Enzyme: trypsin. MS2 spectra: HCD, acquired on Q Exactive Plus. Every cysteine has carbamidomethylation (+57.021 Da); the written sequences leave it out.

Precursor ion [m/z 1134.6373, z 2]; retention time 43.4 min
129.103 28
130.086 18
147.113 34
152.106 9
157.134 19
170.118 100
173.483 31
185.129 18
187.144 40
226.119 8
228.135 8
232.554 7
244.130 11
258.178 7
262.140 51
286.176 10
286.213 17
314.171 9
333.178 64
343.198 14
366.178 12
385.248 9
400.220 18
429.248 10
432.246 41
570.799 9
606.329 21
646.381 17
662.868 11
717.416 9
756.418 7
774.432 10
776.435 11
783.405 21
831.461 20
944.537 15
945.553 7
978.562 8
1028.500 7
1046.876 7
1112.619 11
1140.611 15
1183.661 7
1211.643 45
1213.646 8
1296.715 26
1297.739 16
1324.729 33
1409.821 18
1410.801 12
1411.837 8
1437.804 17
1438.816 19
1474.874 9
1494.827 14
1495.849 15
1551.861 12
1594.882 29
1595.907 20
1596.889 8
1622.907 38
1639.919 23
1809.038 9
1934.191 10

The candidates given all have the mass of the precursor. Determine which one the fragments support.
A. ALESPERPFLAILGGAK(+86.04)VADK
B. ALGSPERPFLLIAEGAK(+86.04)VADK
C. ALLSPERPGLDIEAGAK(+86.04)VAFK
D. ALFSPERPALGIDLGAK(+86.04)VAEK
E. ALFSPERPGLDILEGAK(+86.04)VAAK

Answer: A, ALESPERPFLAILGGAK(+86.04)VADK. Number of matched b and y ions: 23 for A, 12 for B, 3 for C, 2 for D and 3 for E.

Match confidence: very likely, 90%
Fragment ions: 129.103 (y(1)-H2O), 130.086 (y(1)-NH3), 147.113 (y(1)), 157.134 (a(2)), 185.129 (b(2)), 228.135 (internal LGG), 244.130 (y(2)-H2O), 262.140 (y(2)), 286.176 (a(3)), 314.171 (b(3)), 333.178 (y(3)), 343.198 (internal GAK(+86.04)), 385.248 (internal AK(+86.04)V), 400.220 (internal GGAK(+86.04)), 429.248 (internal PFLA), 432.246 (y(4)), 570.799 (b(10)^2+), 606.329 (b(11)^2+), 646.381 (y(5)), 662.868 (b(12)^2+), 717.416 (y(6)), 756.418 (y(7)-H2O), 774.432 (y(7)), 776.435 (b(15)^2+), 783.405 (b(7)), 831.461 (y(8)), 944.537 (y(9)), 1112.619 (a(10)), 1140.611 (b(10)), 1211.643 (b(11)), 1324.729 (b(12)), 1409.821 (a(13)), 1437.804 (b(13)), 1438.816 (b(13) iso1), 1494.827 (b(14)), 1551.861 (b(15)), 1622.907 (b(16))